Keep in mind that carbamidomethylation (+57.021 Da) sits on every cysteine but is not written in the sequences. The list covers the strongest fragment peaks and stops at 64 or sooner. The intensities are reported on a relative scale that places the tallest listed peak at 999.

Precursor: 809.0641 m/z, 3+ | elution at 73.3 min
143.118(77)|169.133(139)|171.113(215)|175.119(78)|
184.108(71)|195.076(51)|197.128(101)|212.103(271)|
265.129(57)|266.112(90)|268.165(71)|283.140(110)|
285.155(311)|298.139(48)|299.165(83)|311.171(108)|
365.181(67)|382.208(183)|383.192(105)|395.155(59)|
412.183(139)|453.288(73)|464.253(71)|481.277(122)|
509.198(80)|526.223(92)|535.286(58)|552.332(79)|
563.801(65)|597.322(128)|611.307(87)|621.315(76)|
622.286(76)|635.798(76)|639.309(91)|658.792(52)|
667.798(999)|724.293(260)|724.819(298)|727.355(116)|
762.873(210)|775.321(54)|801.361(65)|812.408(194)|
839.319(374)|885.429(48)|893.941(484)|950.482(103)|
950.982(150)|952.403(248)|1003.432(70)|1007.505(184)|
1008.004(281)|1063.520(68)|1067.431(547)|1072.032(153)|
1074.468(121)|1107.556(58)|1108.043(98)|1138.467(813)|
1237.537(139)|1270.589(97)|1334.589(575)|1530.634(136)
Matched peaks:
y1 175.119
a2 184.108
b2-NH3 195.076
b2 212.103
b3-H2O 265.129
b3-NH3 266.112
VAP internal 268.165
b3 283.140
PAE internal 298.139
y4++ 299.165
VAPD internal 383.192
b4-NH3 395.155
b4 412.183
b5-NH3 509.198
b5 526.223
y9++ 563.801
y4 597.322
y10++ 621.315
b6-NH3 622.286
b6 639.309
y12++ 727.355
y13++ 762.873
y14++ 812.408
y15-NH3++ 885.429
y15++ 893.941
y16++ 950.482
y16++ iso1 950.982
y17++ 1007.505
y17++ iso1 1008.004
y18-NH3++ 1063.520
y18++ 1072.032
Best hit: NPAENIYVAPDDTISIDHERR
Reliability: 99%
Not ruled out: nothing close
Mods: none; Theoretical neutral mass: 2424.1670 Da; Bonds covered: 12 of 20; Order taken from the database: N1-P2, P10-D11, T13-D17, H18-R20
Likely interfering peptide: VANPVADLDGDEM(ox)TR (2+, m/z 809.87): b2 171.113, b3 285.155, b4 382.208, b5 481.277, y6 724.293, y7 839.319, y8 952.403, y9 1067.431, y10 1138.467, y11 1237.537, y12 1334.589

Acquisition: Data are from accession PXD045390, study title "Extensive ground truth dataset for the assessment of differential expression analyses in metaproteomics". The protein sample was treated with trypsin for digestion. Instrument: Orbitrap Exploris 480 (fragmentation by HCD).